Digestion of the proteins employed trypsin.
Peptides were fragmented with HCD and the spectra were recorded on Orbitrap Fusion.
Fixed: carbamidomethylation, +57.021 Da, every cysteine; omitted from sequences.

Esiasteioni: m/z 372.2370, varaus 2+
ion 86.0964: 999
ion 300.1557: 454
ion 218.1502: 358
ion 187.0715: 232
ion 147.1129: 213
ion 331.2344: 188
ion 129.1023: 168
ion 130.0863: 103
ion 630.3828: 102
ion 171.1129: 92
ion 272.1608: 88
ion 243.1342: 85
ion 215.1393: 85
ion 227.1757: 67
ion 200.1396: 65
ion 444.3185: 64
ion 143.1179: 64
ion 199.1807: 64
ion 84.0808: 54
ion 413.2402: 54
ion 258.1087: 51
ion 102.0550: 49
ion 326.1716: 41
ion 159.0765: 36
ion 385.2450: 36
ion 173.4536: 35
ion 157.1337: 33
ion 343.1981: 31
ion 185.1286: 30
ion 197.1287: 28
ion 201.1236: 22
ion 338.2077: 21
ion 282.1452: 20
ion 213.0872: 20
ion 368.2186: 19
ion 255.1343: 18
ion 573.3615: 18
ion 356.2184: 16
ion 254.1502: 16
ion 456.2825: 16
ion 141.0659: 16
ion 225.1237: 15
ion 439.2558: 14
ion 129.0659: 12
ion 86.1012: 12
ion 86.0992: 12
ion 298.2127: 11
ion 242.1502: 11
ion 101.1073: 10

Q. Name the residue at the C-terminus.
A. Lysine, written K.

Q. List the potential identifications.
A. LGEILAK
Chance of being right: 0.99
Alternatives: n/a

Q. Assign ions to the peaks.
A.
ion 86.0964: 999 [imm(L/I)]
ion 300.1557: 454 [b(3)]
ion 218.1502: 358 [y(2)]
ion 187.0715: 232 [int(GE)]
ion 147.1129: 213 [y(1)]
ion 331.2344: 188 [y(3)]
ion 129.1023: 168 [y(1)-H2O]
ion 130.0863: 103 [y(1)-NH3]
ion 630.3828: 102 [y(6)]
ion 171.1129: 92 [b(2)]
ion 272.1608: 88 [a(3)]
ion 243.1342: 85 [int(EI)]
ion 215.1393: 85 [int(EI-CO)]
ion 227.1757: 67 [int(IL)]
ion 200.1396: 65 [y(2)-H2O]
ion 444.3185: 64 [y(4)]
ion 143.1179: 64 [a(2)]
ion 199.1807: 64 [int(IL-CO)]
ion 84.0808: 54 [imm(K-NH3)]
ion 413.2402: 54 [b(4)]
ion 258.1087: 51 [?]
ion 102.0550: 49 [imm(E)]
ion 326.1716: 41 [?]
ion 159.0765: 36 [int(GE-CO)]
ion 385.2450: 36 [a(4)]
ion 173.4536: 35 [?]
ion 157.1337: 33 [int(LA-CO)]
ion 343.1981: 31 [?]
ion 185.1286: 30 [int(LA)]
ion 197.1287: 28 [?]
ion 201.1236: 22 [y(2)-NH3]
ion 338.2077: 21 [int(EIL-H2O)]
ion 282.1452: 20 [b(3)-H2O]
ion 213.0872: 20 [?]
ion 368.2186: 19 [?]
ion 255.1343: 18 [?]
ion 573.3615: 18 [y(5)]
ion 356.2184: 16 [int(EIL)]
ion 254.1502: 16 [?]
ion 456.2825: 16 [?]
ion 141.0659: 16 [?]
ion 225.1237: 15 [int(EI-H2O)]
ion 439.2558: 14 [?]
ion 129.0659: 12 [?]
ion 86.1012: 12 [?]
ion 86.0992: 12 [?]
ion 298.2127: 11 [int(ILA)]
ion 242.1502: 11 [?]
ion 101.1073: 10 [imm(K)]

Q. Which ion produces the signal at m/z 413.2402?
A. m/z 413.2402 = b(4); the first 4 residues (LGEI), charge 1+.

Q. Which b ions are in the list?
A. b2, b3 and b4.

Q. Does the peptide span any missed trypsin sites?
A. Zero missed sites.

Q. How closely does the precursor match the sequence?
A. By calculation the m/z is 372.2367, which means an error of +0.7 ppm.